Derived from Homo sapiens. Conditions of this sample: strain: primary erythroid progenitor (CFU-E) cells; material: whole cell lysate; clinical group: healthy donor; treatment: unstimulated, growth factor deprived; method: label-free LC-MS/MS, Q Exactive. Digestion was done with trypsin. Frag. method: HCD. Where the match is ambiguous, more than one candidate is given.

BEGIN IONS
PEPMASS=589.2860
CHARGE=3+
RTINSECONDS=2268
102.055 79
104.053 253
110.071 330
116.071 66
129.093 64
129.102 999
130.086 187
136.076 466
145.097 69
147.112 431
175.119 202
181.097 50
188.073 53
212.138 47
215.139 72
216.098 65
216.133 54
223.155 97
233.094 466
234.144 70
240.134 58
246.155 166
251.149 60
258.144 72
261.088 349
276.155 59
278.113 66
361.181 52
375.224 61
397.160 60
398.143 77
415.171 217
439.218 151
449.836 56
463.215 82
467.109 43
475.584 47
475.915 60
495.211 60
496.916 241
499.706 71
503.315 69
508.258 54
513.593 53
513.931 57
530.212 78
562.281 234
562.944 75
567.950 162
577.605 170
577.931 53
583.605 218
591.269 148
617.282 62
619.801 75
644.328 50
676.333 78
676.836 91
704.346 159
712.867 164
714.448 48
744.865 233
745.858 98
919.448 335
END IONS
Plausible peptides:
* YNHIDESEM(+15.99)KKVEK 0.99
Formula: C75H120N20O27S
Monoisotopic mass: 1764.8353 Da
Backbone bonds with an ion: 8 of 13
Source protein: Heat shock protein 105 kDa (HSPH1, Q92598)
Residues: 740-753
Species: Homo sapiens
Measured neutral mass: 1764.836 Da
Order not shown by the fragments: Y1-N2, E6-K10
Peaks accounted for: {"102.055": "imm. E", "104.053": "imm. M", "110.071": "imm. H", "129.102": "y1-H2O", "130.086": "y1-NH3", "136.076": "imm. Y", "147.112": "y1", "223.155": "int(HI-CO)", "251.149": "int(HI)", "258.144": "y2-H2O", "261.088": "b2-NH3", "276.155": "y2", "278.113": "b2", "375.224": "y3", "397.160": "b3-H2O", "398.143": "b3-NH3", "415.171": "b3", "496.916": "y12(3+)", "503.315": "y4", "562.281": "y9(2+)", "567.950": "p-CH4SO(3+)", "583.605": "p-NH3(3+)", "619.801": "y10(2+)", "676.333": "y11(2+)", "676.836": "y11(2+) iso1", "712.867": "y12-CH4SO(2+)", "714.448": "y6-CH4SO", "744.865": "y12(2+)", "745.858": "b12(2+)"}